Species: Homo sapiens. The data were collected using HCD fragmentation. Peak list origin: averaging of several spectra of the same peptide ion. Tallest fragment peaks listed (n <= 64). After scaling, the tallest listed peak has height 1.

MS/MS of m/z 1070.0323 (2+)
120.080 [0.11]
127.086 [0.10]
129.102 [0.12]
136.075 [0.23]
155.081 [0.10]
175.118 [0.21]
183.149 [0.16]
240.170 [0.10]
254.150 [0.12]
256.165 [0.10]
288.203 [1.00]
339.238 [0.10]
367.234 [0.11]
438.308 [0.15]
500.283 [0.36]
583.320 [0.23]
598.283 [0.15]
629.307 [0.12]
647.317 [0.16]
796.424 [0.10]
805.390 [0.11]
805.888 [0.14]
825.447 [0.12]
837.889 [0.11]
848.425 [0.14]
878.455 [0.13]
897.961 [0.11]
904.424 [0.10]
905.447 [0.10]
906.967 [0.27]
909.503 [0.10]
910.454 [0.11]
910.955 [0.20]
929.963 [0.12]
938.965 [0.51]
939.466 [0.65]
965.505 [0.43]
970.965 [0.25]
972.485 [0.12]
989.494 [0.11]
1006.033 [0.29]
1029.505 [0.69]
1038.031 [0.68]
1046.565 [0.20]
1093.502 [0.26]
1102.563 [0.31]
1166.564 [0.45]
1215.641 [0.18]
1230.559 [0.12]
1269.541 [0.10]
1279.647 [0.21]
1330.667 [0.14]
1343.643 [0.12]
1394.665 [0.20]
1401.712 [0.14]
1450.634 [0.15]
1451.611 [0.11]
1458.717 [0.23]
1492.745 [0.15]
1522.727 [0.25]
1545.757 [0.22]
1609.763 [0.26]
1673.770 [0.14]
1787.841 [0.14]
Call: VVGPISGADLHGM(ox)LEM(ox)PDLR
Posterior probability: 99%
Formula: C91H151N25O30S2; Theoretical neutral mass: 2138.0500 Da; Backbone bonds with an ion: 10 of 19; Organism: Homo sapiens
What each peak is: 175.118: y1 | 254.150: int VGP | 256.165: b3 | 288.203: y2 | 367.234: int VGPI | 500.283: y4 | 583.320: y5-CH4SO | 629.307: y5-H2O | 647.317: y5 | 796.424: b9 | 825.447: y7-CH4SO | 909.503: b10 | 938.965: y18-CH4SO^2 | 939.466: y18-CH4SO^2 13C | 970.965: y18^2 | 972.485: y8-CH4SO | 1029.505: y9-CH4SO | 1038.031: p-CH4SO^2 | 1046.565: b11 | 1093.502: y9 | 1166.564: y10-CH4SO | 1230.559: y10 | 1279.647: y11-CH4SO | 1343.643: y11 | 1394.665: y12-CH4SO | 1492.745: b15 | 1522.727: y14-CH4SO | 1609.763: y15-CH4SO | 1673.770: y15 | 1787.841: b18-CH4SO